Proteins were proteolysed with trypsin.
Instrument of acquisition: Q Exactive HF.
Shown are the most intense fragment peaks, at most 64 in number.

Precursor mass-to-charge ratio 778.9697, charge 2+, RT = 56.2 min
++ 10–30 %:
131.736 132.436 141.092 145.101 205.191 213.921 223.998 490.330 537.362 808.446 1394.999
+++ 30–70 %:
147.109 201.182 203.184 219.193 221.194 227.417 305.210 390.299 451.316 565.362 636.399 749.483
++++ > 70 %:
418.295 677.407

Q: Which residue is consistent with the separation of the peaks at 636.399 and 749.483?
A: That is a gap of 113.084, so it matches leucine or isoleucine (L/I) (residue mass 113.084).

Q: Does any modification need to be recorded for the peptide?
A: Yes (an iTRAQ 8-plex tag on the N-terminus and an iTRAQ 8-plex tag on K8).

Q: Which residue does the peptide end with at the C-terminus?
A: It is lysine (K).

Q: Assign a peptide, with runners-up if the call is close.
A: [+304.2054]-IFALMPEK[+304.2054], 0.99

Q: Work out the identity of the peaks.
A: 451.316 is y1 +K[+304.2054], 677.407 is y3 +PE, 808.446 is y4 +M, 418.295 is b1 +[+304.2054]-I, 565.362 is b2 +F, 636.399 is b3 +A, 749.483 is b4 +L, 390.299 is a1, 537.362 is a2, 305.210 is whole tag

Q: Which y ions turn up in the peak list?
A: y1, y3 and y4.

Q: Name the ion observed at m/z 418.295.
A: Ion b1 is the peak at m/z 418.295: the first residue (I), charge 1+.